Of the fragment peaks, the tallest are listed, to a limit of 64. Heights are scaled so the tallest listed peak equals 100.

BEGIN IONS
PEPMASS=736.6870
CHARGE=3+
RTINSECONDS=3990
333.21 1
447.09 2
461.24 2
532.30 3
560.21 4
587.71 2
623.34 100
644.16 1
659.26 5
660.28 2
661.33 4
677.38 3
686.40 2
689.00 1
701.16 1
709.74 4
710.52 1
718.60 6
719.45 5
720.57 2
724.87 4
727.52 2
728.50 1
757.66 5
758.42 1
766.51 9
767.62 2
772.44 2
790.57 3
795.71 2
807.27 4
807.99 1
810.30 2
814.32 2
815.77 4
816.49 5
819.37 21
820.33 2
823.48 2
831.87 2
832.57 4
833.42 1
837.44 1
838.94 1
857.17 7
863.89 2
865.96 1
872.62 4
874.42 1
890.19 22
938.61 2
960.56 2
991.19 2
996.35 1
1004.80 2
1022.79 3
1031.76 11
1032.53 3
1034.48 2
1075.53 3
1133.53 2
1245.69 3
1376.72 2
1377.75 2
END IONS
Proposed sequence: EATYLVIDEVDGANWAQGEK - 99%
Elemental formula: C97H146N24O35; Matched intensity: 19%; Cleavages seen: 11 of 19; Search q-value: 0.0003; Precursor neutral mass: 2207.039 Da
Peaks accounted for: 532.30 is y5, 718.60 is y6, 832.57 is y7, 960.56 is y9, 1075.53 is y10, 709.74 is y13^2, 766.51 is y14^2, 872.62 is y16^2, 1004.80 is y18^2, 677.38 is b6, 790.57 is b7, 938.61 is b17^2, 1031.76 is b19^2, 1022.79 is b19-18^2, 833.42 is y7 13C

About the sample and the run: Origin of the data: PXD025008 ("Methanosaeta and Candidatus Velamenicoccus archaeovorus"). Conditions of this sample: run type: fraction series; organism: Methanosaeta and Candidatus Velamenicoccus archaeovorus (enrichment culture); material: cells; medium: methanogenic medium with limonene as carbon source; fraction: gel slice 10. enzyme=trypsin. Spectra from LTQ Orbitrap Velos, fragmentation method CID. Fragment tolerance: 0.5 m/z.